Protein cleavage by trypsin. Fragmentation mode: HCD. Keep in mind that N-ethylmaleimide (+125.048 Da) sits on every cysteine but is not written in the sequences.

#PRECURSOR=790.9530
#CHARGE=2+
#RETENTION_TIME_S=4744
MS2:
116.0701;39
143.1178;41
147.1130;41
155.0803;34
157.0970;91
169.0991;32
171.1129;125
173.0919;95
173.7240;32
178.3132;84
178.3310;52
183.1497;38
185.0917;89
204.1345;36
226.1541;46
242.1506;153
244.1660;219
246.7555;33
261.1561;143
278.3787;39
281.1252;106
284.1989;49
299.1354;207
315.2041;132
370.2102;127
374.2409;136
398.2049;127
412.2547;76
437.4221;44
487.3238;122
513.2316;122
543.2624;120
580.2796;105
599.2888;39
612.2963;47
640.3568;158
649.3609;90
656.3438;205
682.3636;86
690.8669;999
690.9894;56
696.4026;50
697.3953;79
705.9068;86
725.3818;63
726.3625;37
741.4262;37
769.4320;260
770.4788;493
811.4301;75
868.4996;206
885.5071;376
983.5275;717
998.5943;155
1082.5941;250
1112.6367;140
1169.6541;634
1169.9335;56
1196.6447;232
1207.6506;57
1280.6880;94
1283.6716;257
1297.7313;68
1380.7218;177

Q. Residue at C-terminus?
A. Lysine, i.e. K.

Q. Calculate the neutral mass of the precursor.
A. By the relation M = (m/z − 1.00728) × 2, M is 1579.891 Da.

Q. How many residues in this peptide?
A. 16 amino acid residues.

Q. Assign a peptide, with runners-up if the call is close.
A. VALQGNLDPSVLLGGK
How sure: confident

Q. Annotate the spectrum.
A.
- 1169.6541: y12
- 770.4788: y8
- 885.5071: y9
- 640.3568: y13-H2O(2+)
- 998.5943: y10
- 261.1561: y3
- 1112.6367: y11
- 374.2409: y4
- 370.2102: internal-ALQG
- 171.1129: b2
- 487.3238: y5
- 1280.6880: y13-NH3
- 649.3609: y13(2+)
- 705.9068: y14(2+)
- 697.3953: y14-NH3(2+)
- 412.2547: b4
- 811.4301: b8
- 1297.7313: y13
- 696.4026: b7
- 284.1989: b3
- 143.1178: a2
- 147.1130: y1
- 741.4262: y15(2+)
- 204.1345: y2

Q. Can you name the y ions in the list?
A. y1, y2, y3, y4, y5, y8, y9, y10, y11, y12, y13, y14 and y15.

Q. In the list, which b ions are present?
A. b2, b3, b4, b7 and b8.

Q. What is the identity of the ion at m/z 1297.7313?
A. What appears at m/z 1297.7313 is y13, namely the last 13 residues (QGNLDPSVLLGGK), charge 1+.